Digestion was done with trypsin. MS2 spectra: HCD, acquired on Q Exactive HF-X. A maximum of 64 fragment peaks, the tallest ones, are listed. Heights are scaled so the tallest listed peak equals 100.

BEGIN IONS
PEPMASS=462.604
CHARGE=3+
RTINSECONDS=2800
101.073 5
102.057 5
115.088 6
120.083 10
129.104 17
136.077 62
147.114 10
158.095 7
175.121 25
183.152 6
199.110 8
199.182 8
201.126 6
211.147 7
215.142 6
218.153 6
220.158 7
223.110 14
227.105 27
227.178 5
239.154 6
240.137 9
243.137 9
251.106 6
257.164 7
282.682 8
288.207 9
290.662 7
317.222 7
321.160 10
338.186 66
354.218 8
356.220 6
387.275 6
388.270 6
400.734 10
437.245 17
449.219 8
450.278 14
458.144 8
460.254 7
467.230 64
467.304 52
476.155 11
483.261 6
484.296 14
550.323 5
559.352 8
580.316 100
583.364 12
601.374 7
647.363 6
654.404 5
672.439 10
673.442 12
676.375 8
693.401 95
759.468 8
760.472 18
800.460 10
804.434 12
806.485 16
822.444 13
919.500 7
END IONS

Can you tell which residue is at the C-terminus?
Arginine, i.e. R.

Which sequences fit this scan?
KQPLPEILEYR (prob. 0.99)

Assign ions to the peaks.
immonium Q = 101.073; immonium E = 102.057; b2-18(2+) = 120.083; immonium Y = 136.077; y1-17 = 158.095; y1 = 175.121; int(PL-28) = 183.152; int(PE-28) = 199.110; int(IL-28) = 199.182; int(PL) = 211.147; int(EI-28) = 215.142; int(PE) = 227.105; int(IL) = 227.178; b2-18 = 239.154; b2-17 = 240.137; int(EI) = 243.137; b2 = 257.164; b5(2+) = 282.682; y4(2+) = 290.662; y2-17 = 321.160; y2 = 338.186; b3 = 354.218; int(EIL) = 356.220; int(PLPE) = 437.245; y3-18 = 449.219; b4-17 = 450.278; y7(2+) = 460.254; y3 = 467.230; b4 = 467.304; y4 = 580.316; b6-17 = 676.375; b6 = 693.401; y6-18 = 804.434; b7 = 806.485; y6 = 822.444; y7 = 919.500
Probable second peptide in the scan: YSLLEVAK [z=2] - y1 = 147.114; y2 = 218.153; b2 = 251.106; y3 = 317.222; y5 = 559.352; y6 = 672.439; y7 = 759.468